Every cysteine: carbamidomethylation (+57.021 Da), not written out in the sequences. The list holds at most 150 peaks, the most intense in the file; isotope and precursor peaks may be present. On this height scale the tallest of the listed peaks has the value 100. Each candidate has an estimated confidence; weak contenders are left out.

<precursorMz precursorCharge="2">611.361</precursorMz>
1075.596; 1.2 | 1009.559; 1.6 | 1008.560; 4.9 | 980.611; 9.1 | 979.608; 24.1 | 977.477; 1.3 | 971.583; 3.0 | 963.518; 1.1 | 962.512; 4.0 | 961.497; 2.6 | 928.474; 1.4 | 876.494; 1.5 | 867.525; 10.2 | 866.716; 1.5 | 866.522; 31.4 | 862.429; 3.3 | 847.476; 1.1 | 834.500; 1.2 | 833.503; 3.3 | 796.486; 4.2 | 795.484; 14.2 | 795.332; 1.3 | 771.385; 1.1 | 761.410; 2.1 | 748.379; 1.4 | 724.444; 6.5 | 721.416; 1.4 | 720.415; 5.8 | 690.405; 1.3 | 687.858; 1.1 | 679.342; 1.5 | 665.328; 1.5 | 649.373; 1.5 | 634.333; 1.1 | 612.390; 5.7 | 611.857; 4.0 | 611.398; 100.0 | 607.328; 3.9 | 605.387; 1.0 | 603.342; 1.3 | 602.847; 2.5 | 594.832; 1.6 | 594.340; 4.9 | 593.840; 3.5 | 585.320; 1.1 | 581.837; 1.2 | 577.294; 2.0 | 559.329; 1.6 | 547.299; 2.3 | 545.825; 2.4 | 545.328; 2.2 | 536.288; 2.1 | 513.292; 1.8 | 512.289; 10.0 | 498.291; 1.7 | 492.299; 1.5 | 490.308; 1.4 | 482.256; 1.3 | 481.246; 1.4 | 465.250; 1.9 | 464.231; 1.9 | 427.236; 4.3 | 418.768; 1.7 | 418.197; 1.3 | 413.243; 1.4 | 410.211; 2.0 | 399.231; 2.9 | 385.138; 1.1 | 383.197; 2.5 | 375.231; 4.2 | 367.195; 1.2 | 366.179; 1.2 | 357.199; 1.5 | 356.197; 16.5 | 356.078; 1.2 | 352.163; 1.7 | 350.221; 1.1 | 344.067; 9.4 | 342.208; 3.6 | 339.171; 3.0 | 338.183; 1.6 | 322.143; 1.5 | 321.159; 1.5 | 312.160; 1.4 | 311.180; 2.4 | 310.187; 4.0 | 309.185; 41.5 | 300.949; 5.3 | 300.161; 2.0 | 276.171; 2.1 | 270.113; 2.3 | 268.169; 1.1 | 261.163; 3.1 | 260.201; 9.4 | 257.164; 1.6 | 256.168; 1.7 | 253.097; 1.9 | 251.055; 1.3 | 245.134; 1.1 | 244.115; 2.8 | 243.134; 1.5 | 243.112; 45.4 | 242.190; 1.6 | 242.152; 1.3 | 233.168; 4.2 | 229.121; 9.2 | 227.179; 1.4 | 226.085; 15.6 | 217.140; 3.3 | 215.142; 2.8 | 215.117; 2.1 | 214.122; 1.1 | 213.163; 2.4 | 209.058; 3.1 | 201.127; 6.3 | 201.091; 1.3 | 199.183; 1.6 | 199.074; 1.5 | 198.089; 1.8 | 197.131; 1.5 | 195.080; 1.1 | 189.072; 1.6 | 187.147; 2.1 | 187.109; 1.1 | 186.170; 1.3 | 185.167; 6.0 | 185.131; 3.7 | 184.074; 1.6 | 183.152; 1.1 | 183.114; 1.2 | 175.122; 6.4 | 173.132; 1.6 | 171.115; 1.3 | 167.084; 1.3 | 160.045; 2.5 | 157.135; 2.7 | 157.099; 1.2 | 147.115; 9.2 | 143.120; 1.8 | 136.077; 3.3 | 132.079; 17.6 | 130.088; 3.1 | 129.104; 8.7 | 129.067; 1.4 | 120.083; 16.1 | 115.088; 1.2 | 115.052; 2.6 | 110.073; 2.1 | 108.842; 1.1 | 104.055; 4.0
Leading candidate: NQLAALVHDIK
Confidence in the match: 99%
Not ruled out: none found
Molecular formula: C54H92N16O16; Calculated monoisotopic mass: 1220.6877 Da; Share of listed intensity explained: 43%; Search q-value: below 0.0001; Stretches of unproven order: N1-Q2, L6-V7
Annotation:
* 243.112 = b2
* 866.522 = y8
* 979.608 = y9
* 356.197 = b3
* 226.085 = b2-NH3
* 795.484 = y7
* 867.525 = y8+i
* 512.289 = y4
* 260.201 = y2
* 147.115 = y1
* 229.121 = internal DI
* 980.611 = y9+i
* 129.104 = y1-H2O
* 724.444 = y6
* 201.127 = internal DI-CO
* 185.167 = internal LV-CO
* 427.236 = b4
* 796.486 = y7+i
* 375.231 = y3
* 962.512 = b9
* 185.131 = internal LA
* 130.088 = y1-NH3
* 339.171 = b3-NH3
* 244.115 = b2+i
* 157.135 = internal LA-CO
* 602.847 = prec-NH3²⁺
* 545.825 = y10-NH3²⁺
* 213.163 = internal LV
* 545.328 = y10-H2O²⁺
* 110.073 = immonium H
* 215.117 = a2
* 410.211 = b4-NH3
* 253.097 = internal HD
* 465.250 = internal LVHD
* 513.292 = y4+i
* 256.168 = internal LAA
* 242.190 = y2-H2O
* 357.199 = b3+i
* 481.246 = b5-NH3
* 490.308 = y9²⁺
* 242.152 = internal QL
* 186.170 = internal LV-CO+i
* 1075.596 = b10
* 350.221 = internal LVH
* 963.518 = b9+i

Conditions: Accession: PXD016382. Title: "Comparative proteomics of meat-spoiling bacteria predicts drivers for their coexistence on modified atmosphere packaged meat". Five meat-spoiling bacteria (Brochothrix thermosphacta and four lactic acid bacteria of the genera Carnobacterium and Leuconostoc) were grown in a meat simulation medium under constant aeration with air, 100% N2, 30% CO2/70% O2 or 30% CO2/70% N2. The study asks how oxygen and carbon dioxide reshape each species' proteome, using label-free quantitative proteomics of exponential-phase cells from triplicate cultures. Recorded for this sample: material: bacterial cells; medium: meat simulation medium; time: exponential growth phase. Digestion: trypsin. Data were collected with HCD fragmentation on Q Exactive HF-X.